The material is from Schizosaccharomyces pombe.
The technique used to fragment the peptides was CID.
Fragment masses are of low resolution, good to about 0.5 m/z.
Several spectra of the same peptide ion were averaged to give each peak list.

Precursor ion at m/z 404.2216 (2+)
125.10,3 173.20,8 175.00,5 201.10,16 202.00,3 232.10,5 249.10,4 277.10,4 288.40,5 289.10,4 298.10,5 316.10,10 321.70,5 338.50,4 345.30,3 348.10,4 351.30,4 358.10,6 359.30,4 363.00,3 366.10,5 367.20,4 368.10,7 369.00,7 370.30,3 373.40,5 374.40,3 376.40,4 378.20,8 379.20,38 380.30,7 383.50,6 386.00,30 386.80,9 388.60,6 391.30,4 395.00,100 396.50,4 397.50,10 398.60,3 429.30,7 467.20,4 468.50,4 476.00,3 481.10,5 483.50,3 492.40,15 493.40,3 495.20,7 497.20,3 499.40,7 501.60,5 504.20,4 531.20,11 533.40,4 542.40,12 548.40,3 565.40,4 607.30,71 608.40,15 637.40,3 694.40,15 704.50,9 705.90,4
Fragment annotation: 232.10 y2 +GR, 379.20 y3 +F, 492.40 y4 +I, 607.30 y5 +D, 694.40 y6 +S, 201.10 b2 +LS, 316.10 b3 +D, 429.30 b4 +I, 298.10 b3-H2O, 173.20 a2, 395.00 prec-H2O^2, 380.30 y3 iso1, 493.40 y4 iso1, 608.40 y5 iso1
Top candidate: LSDIFGR [0.99]
Modifications: none
Elemental formula: C36H58N10O11
Explained intensity: 53%
Cleavages seen: 5 of 6
Order taken from the database: G6-R7